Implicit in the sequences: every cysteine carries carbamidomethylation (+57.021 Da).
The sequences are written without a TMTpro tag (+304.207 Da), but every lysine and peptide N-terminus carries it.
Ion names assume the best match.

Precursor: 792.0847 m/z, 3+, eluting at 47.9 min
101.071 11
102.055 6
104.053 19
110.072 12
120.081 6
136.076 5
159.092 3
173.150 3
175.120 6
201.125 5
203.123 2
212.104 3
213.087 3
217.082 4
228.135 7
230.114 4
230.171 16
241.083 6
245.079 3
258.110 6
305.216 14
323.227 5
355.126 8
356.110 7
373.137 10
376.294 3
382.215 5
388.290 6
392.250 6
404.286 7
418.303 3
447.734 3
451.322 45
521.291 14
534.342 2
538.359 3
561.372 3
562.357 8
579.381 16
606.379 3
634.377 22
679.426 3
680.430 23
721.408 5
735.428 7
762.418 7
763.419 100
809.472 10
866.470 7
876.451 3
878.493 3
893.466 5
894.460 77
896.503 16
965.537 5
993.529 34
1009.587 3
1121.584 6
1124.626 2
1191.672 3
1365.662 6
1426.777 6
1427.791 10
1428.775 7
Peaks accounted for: 101.071: immonium Q; 102.055: immonium E; 104.053: immonium M; 201.125: internal LS; 212.104: internal TQ-H2O; 217.082: internal SE; 228.135: internal VQ; 230.114: internal TQ; 245.079: internal ED; 258.110: internal QE; 305.216: cleaved tag; 355.126: internal QED-H2O; 373.137: internal QED; 392.250: b1; 451.322: y1; 521.291: b2; 561.372: y2-H2O; 562.357: y2-NH3; 579.381: y2; 606.379: a3; 634.377: b3; 680.430: y3; 735.428: a4; 763.419: b4; 809.472: y4; 866.470: a5; 876.451: b5-H2O; 878.493: y5-H2O; 894.460: b5; 896.503: y5; 965.537: a6; 993.529: b6; 1009.587: y6; 1121.584: b7; 1124.626: y7; 1365.662: b9
Matches:
* SELEMVQEDLSETQK	near certain
Mods: only the fixed ones
Molecular formula: C88[13C]14H170N20[15N]4O37S
Calculated monoisotopic mass: 2373.2231 Da
Precursor error: +3.9 ppm
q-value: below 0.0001
Order not shown by the fragments: none

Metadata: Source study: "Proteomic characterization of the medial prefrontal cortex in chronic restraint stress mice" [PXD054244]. The biological source of the sample is Mus musculus. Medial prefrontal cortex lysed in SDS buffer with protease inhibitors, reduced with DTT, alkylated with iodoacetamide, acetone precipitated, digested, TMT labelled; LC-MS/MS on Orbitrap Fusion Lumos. Sample details: material: medial prefrontal cortex. Cleavage enzyme: trypsin. For these measurements the instrument was Orbitrap Fusion Lumos.